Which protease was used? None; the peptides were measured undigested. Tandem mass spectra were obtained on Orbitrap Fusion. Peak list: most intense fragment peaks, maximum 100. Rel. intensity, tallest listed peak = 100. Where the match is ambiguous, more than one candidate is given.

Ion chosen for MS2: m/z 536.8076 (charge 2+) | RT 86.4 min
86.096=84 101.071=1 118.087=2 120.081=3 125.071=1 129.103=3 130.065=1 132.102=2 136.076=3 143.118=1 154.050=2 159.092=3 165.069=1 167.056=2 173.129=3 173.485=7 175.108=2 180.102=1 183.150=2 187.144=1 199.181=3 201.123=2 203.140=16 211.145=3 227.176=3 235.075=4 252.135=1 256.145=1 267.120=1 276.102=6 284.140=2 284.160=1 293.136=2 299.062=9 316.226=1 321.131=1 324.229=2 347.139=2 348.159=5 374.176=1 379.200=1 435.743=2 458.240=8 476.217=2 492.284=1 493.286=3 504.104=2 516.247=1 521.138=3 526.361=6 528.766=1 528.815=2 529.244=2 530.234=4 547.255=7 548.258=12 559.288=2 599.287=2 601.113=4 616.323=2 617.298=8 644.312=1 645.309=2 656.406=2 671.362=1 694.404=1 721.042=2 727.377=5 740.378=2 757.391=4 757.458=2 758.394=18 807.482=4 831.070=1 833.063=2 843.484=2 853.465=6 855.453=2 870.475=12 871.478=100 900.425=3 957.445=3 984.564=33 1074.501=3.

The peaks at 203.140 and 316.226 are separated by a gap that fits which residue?
gap=113.086; residue=leucine or isoleucine (L/I); residue mass=113.084

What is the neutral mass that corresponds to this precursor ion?
Neutral mass: 1071.601 Da; formula: (m/z − 1.00728) × 2.

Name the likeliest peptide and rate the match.
SLM(ox)QAPLLIA
Reliability: 99%

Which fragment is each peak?
imm L/I: 86.096
imm Q: 101.071
a2: 173.129
b2: 201.123
y2: 203.140
b3-CH4SO: 284.160
y3: 316.226
internal PLL: 324.229
internal M(ox)QA: 347.139
b3: 348.159
b4: 476.217
y5: 526.361
b5-H2O: 529.244
b5-NH3: 530.234
b5: 547.255
b6: 644.312
b7: 757.391
b8: 870.475

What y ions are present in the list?
y2, y3 and y5.

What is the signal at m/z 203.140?
m/z 203.140 = y2; the last 2 residues (IA), charge 1+.

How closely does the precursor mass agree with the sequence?
We calculate m/z 536.8072, so the error is +0.8 ppm.